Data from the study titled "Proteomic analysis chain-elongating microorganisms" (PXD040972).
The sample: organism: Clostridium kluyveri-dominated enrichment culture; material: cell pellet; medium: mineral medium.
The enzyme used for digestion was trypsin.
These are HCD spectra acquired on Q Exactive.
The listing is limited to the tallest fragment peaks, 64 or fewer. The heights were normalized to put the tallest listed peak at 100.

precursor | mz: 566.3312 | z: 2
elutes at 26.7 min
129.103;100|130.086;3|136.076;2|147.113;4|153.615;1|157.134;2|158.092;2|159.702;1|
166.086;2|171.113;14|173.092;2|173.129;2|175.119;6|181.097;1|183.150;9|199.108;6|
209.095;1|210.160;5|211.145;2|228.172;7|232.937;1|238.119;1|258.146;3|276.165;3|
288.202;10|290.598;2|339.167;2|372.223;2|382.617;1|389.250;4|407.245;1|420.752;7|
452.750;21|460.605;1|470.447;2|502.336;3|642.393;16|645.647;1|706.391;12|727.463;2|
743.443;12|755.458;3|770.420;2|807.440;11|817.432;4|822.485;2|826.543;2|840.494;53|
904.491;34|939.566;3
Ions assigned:
- y1 +R, 175.119
- y2 +T, 276.165
- y3 +I, 389.250
- y4 +L, 502.336
- y6 +GM(ox), 706.391
- y7 +T, 807.440
- y8 +P, 904.491
- y8++, 452.750
- b2 +KV, 228.172
- y1-NH3, 158.092
- y3-NH3, 372.223
- y6-CH4SO, 642.393
- y7-CH4SO, 743.443
- y8-CH4SO, 840.494
- y8-CH4SO++, 420.752
- y9-CH4SO, 939.566
- b2-H2O, 210.160
- b2-NH3, 211.145
Matches:
- KVPTGM(ox)LITR | 0.99
Mods: oxidation on M6 | Formula: C49H90N14O14S | Calculated mass: 1130.6482 Da | Precursor error: -0.3 ppm | Backbone bonds with an ion: 7 of 9 | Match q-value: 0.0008 | Observed mass: 1130.648 Da | Residues whose order the peaks leave open: K1-V2, G5-M6